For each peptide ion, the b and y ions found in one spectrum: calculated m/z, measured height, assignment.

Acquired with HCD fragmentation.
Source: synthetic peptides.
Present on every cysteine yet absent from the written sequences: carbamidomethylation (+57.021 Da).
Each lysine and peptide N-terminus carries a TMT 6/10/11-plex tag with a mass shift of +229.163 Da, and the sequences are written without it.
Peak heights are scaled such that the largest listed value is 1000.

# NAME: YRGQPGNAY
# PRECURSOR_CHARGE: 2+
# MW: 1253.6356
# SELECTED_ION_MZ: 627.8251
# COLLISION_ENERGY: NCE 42
182.08, 500 y1;
253.12, 162 y2;
367.71, 265 b4(2+);
393.23, 191 b1;
416.24, 132 b5(2+);
444.75, 382 b6(2+);
501.77, 1000 b7(2+);
521.24, 265 y5;
537.29, 74 b8(2+);
549.33, 88 b2;
606.36, 632 b3;
734.41, 265 b4;
831.47, 44 b5;
862.42, 88 y8;
888.49, 279 b6;
1002.53, 294 b7

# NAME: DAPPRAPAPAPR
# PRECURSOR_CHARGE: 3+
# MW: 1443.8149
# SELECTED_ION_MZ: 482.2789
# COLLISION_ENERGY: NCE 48
175.12, 310 y1;
220.63, 30 y4(2+);
256.15, 140 y5(2+);
272.17, 170 y2;
343.21, 40 y3;
345.20, 600 b1;
383.72, 160 b5(2+);
416.23, 1000 b2;
418.25, 50 y8(2+);
419.24, 70 b6(2+);
440.26, 310 y4;
466.77, 20 y9(2+);
467.77, 40 b7(2+);
503.29, 110 b8(2+);
511.30, 100 y5;
513.29, 120 b3;
515.30, 50 y10(2+);
550.82, 90 y11(2+);
551.81, 90 b9(2+);
608.35, 280 y6;
679.39, 130 y7

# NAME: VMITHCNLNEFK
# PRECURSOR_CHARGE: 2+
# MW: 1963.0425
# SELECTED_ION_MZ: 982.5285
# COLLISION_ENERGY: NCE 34
329.24, 760 b1;
376.28, 470 y1;
460.28, 1000 b2;
523.34, 560 y2;
573.36, 770 b3;
645.83, 140 y8(2+);
652.39, 230 y3;
674.41, 600 b4;
721.36, 150 b10(2+);
766.43, 380 y4;
811.47, 320 b5;
818.41, 220 y11(2+);
879.51, 210 y5;
971.50, 140 b6;
993.56, 280 y6;
1085.54, 150 b7;
1153.59, 450 y7;
1198.63, 80 b8;
1290.65, 420 y8;
1312.67, 150 b9;
1391.69, 520 y9;
1441.71, 210 b10;
1504.78, 220 y10;
1588.78, 130 b11;
1635.82, 170 y11

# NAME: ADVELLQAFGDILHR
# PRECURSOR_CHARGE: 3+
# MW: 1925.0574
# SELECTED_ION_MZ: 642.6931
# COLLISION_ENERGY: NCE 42
175.12, 260 y1;
301.21, 40 b1;
312.18, 100 y2;
355.70, 20 y6(2+);
416.23, 260 b2;
425.26, 100 y3;
429.24, 20 y7(2+);
515.30, 220 b3;
538.35, 280 y4;
644.35, 1000 b4;
653.37, 50 y5;
710.39, 200 y6;
757.43, 580 b5;
857.46, 150 y7;
870.51, 110 b6;
928.50, 140 y8;
998.57, 20 b7;
1056.56, 50 y9

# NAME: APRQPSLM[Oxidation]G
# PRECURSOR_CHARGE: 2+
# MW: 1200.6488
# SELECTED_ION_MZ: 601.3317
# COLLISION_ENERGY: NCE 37
223.07, 375 y2;
301.21, 1000 b1;
336.16, 100 y3;
341.71, 475 b4(2+);
398.26, 50 b2;
433.76, 575 b6(2+);
490.30, 750 b7(2+);
520.24, 200 y5;
554.36, 375 b3;
563.82, 250 b8(2+);
682.42, 75 b4;
866.50, 225 b6;
901.46, 650 y8

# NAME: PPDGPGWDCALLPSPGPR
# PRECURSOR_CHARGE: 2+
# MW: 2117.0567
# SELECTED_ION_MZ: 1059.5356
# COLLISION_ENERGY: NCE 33
175.12, 20 y1;
272.17, 10 y2;
327.22, 30 b1;
426.25, 70 y4;
539.30, 1000 b3;
596.32, 70 b4;
610.33, 130 y6;
723.41, 40 y7;
750.40, 20 b6;
836.50, 20 y8;
907.54, 10 y9;
936.48, 10 b7;
1051.50, 110 b8;
1067.57, 160 y10;
1182.59, 20 y11;
1282.57, 20 b10;
1368.67, 10 y12;
1395.66, 20 b11;
1425.69, 10 y13;
1508.74, 40 b12;
1522.75, 20 y14;
1579.77, 210 y15;
1791.85, 20 y17